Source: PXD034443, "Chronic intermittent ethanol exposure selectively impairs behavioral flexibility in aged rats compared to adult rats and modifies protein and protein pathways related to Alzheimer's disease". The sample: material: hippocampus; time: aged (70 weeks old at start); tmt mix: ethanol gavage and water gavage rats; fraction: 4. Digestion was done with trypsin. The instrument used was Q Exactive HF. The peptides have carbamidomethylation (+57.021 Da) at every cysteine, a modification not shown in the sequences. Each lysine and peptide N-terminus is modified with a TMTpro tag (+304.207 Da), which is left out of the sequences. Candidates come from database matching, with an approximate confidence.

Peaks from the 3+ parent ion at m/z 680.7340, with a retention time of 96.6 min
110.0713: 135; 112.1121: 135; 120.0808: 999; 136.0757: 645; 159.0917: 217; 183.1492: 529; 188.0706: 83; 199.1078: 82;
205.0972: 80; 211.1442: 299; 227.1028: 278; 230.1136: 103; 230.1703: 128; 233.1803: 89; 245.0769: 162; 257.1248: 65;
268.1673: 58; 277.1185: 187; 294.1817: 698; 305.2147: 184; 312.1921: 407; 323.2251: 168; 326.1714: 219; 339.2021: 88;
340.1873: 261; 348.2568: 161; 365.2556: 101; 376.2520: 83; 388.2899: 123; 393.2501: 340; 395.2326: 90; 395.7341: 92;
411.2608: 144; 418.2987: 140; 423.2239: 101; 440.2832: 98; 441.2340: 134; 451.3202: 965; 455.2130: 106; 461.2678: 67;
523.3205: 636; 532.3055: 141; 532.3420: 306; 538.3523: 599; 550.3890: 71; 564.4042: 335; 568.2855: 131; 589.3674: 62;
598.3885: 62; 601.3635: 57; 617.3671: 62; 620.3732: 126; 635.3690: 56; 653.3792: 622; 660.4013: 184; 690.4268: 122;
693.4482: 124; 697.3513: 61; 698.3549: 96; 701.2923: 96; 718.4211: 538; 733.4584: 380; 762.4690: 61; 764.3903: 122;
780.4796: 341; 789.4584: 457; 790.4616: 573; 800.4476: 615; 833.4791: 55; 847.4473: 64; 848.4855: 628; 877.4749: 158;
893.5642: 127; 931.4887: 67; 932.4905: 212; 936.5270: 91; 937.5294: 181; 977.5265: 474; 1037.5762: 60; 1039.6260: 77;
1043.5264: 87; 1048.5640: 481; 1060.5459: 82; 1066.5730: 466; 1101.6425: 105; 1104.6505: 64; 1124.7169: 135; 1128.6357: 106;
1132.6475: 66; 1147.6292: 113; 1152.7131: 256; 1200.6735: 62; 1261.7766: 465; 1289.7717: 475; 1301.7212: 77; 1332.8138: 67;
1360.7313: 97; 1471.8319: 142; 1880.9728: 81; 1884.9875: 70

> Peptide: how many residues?
It has 13 residues.

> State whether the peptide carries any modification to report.
No modification to report.

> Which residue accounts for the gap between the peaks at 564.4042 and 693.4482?
The separation is 129.0440, consistent with glutamate (E) at residue mass 129.0426.

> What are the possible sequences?
AFPLDEAVLSELK
Estimated confidence: 0.99

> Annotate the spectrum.
m/z 120.08: immonium F
m/z 305.21: tag ion
m/z 326.17: PLD internal
m/z 348.26: a1
m/z 376.25: b1
m/z 451.32: y1
m/z 455.21: PLDE internal
m/z 523.32: b2
m/z 532.34: y7(2+)
m/z 564.40: y2
m/z 620.37: b3
m/z 693.45: y3
m/z 733.46: b4
m/z 762.47: y4-H2O
m/z 780.48: y4
m/z 848.49: b5
m/z 893.56: y5
m/z 977.53: b6
m/z 1048.56: b7
m/z 1147.63: b8

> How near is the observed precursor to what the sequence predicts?
From the calculated m/z, 680.7339, an error of +0.1 ppm follows.

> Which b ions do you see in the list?
b1, b2, b3, b4, b5, b6, b7 and b8.

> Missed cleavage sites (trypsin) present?
No, none.

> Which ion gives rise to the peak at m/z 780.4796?
You are looking at y4 at m/z 780.4796, which corresponds to the last 4 residues (SELK), charge 1+.